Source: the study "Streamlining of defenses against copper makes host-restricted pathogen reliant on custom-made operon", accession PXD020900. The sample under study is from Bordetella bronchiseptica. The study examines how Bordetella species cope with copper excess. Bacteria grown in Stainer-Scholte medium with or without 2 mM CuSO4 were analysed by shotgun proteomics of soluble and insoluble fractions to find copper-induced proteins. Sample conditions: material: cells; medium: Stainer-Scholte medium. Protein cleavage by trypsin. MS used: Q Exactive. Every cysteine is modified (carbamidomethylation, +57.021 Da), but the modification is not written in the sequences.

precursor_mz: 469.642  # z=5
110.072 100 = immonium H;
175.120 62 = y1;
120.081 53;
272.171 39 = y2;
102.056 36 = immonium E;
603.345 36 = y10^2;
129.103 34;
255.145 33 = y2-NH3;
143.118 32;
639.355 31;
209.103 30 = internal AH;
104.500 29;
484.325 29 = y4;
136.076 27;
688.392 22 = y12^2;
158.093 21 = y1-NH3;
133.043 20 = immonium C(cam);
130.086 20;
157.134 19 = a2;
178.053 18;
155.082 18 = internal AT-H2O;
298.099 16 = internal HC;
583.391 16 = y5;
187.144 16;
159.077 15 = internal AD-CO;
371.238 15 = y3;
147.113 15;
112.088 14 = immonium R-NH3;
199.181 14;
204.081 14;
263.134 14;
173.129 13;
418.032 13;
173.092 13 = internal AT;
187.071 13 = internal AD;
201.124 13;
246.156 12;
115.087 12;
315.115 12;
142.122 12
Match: LAHCATEADGIAERHEVIVPR - 0.90
Calculated mass: 2343.1754 Da | Intensity explained: 58% | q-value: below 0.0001 | Organism: Bordetella bronchiseptica | Residues whose order the peaks leave open: L1-D9, G10-I11, A12-E16